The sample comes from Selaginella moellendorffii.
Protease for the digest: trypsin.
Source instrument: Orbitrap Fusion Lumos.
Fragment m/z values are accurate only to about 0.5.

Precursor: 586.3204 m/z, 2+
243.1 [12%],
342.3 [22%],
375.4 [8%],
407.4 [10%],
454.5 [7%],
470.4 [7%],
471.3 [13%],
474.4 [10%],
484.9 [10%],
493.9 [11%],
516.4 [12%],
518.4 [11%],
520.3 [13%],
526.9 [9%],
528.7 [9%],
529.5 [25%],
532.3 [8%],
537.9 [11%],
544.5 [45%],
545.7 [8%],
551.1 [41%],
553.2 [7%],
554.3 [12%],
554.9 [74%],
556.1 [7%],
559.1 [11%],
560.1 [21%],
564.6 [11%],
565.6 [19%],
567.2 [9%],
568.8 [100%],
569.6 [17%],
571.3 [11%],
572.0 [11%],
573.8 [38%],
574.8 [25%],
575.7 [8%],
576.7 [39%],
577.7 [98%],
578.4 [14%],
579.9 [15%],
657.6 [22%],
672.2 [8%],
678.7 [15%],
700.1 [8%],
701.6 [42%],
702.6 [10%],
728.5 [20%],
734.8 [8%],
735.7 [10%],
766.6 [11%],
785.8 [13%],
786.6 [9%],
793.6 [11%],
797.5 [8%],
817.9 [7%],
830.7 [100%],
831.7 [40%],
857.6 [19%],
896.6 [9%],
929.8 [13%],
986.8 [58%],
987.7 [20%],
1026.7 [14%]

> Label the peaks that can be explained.
* 375.4 = y_3 +VEK
* 474.4 = y_4 +V
* 573.8 = y_5 +V
* 701.6 = y_7 +GA
* 830.7 = y_8 +E
* 929.8 = y_9 +V
* 986.8 = y_10 +G
* 493.9 = y_10(2+)
* 529.5 = y_11(2+) +A
* 243.1 = b_3 +NAG
* 342.3 = b_4 +V
* 471.3 = b_5 +E
* 797.5 = b_9
* 896.6 = b_10 +V
* 454.5 = b_5-NH3
* 577.7 = precursor-H2O(2+)
* 702.6 = y_7 isotope
* 831.7 = y_8 isotope
* 987.7 = y_10 isotope

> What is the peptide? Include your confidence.
NAGVEGAVVVEK
Confidence in the match: secure, 99%

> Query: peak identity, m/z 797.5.
At m/z 797.5 the ion is b_9, which denotes the first 9 residues (NAGVEGAVV), charge 1+.

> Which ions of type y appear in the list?
y3, y4, y5, y7, y8, y9, y10 and y11.

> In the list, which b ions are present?
b3, b4, b5, b9 and b10.

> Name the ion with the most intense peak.
m/z 830.7: y_8, the last 8 residues (EGAVVVEK), charge 1+.